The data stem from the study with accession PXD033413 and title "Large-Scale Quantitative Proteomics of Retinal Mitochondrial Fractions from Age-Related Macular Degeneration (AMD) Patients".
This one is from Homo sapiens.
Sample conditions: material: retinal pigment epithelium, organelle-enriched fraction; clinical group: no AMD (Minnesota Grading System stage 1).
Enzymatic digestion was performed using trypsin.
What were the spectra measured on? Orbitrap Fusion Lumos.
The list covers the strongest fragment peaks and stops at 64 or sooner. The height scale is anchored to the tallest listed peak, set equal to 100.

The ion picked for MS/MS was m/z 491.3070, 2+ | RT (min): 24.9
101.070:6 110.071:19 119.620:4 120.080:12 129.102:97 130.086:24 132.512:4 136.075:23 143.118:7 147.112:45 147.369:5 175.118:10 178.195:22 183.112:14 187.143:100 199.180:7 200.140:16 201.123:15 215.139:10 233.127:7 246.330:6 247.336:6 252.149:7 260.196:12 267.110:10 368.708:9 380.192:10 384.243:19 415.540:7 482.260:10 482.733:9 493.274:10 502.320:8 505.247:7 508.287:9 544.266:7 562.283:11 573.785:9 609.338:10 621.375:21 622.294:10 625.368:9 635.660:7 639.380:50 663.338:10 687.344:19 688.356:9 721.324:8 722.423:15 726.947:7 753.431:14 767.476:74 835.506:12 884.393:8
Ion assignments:
  147.112 y1 +K
  260.196 y2 +L
  502.320 y4 +EL
  639.380 y5 +H
  767.476 y6 +K
  384.243 y6++
  215.139 b2 +TI
  609.338 b5 +KHE
  722.423 b6 +L
  835.506 b7 +L
  129.102 y1-H2O
  130.086 y1-NH3
  621.375 y5-H2O
  187.143 a2
  267.110 int. HE
  380.192 int. HEL
  493.274 int. HELL
  508.287 int. IKHE
  110.071 immonium H
First choice: TIKHELLK [0.99]
Formula: C45H80N12O12 | Calculated mass: 980.6019 Da | Matched intensity: 62% | Taxon: Homo sapiens